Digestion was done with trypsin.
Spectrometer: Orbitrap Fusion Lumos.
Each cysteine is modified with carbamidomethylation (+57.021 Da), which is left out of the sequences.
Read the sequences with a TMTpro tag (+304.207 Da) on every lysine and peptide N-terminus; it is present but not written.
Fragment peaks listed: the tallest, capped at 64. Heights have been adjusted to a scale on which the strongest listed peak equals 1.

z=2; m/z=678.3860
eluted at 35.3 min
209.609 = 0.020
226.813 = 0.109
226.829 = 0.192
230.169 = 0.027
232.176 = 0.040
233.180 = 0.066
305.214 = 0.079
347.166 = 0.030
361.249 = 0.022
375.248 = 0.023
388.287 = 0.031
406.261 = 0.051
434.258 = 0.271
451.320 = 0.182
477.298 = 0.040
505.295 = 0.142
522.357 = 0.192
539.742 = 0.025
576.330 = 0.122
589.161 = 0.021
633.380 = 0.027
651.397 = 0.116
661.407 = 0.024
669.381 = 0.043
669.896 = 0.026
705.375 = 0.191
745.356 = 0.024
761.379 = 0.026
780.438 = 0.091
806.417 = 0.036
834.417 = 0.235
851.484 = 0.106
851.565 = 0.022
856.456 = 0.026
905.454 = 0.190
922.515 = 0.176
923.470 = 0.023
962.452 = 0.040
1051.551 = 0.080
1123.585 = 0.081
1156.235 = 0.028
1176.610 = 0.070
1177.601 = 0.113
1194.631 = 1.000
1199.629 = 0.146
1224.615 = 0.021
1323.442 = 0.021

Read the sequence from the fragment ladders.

In neutral form, the 2+ precursor at m/z 678.3860 has a mass of 1354.757 Da.

y series (read from the C-terminus; start 19.018, water plus a proton):
y1 451.320: +432.302 = K(+304.21)
y2 522.357: +71.037 = A
y3 651.397: +129.040 = tentatively E
y4 780.438: +129.041 = E
y5 851.484: +71.046 = A
y6 922.515: +71.031 = A
From the last y ion up to MH+: 433.25 = E with the terminal +304.21

b-ion ladder, read starting at the N-terminus, from a single proton (1.007):
b1 434.258: +433.251 = E with the terminal +304.21
b2 505.295: +71.037 = A
b3 576.330: +71.035 = A
b4 705.375: +129.045 = E
b5 834.417: +129.042 = tentatively E
b6 905.454: +71.037 = A
Remainder from the last b ion to MH+ minus water: 432.30 = K(+304.21)

Sequence with mass gaps: EAAE[gap 129.042]AK.

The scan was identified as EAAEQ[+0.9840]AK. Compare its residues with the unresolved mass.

129.042 = Q[+0.9840] (calculated 129.043)
Calculated mass 1354.759 Da; observed 1354.757 Da.

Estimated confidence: 99%
Fragment assignments: {"451.32": "y1", "522.36": "y2", "651.40": "y3", "780.44": "y4", "851.48": "y5", "922.52": "y6", "434.26": "b1", "505.30": "b2", "576.33": "b3", "705.38": "b4", "834.42": "b5", "905.45": "b6", "406.26": "a1", "477.30": "a2", "806.42": "a5", "669.38": "prec-18^2", "305.21": "cleaved tag"}